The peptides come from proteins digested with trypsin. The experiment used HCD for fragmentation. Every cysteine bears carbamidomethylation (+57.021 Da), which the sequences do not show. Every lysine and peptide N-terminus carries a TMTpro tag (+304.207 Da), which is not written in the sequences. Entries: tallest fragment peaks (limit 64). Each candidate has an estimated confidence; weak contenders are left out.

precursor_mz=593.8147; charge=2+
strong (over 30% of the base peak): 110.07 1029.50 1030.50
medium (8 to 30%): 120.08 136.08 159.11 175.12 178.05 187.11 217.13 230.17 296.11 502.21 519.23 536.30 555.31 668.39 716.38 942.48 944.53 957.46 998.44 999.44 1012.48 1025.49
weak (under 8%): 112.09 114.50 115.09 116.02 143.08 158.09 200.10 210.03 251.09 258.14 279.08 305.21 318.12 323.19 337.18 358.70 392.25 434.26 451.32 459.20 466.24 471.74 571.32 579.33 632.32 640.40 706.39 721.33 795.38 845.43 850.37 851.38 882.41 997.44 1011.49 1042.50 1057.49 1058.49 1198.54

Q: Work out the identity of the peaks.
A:
175.12  y1
519.23  y4
632.32  y5
795.38  y6
392.25  b1
555.31  b2
668.39  b3
158.09  y1-NH3
318.12  y2-NH3
502.21  y4-NH3
640.40  a3
112.09  R-NH3 immonium
136.08  Y immonium
305.21  intact tag

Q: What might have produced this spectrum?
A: SYIPSCR (95%)

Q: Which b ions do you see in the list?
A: b1, b2 and b3.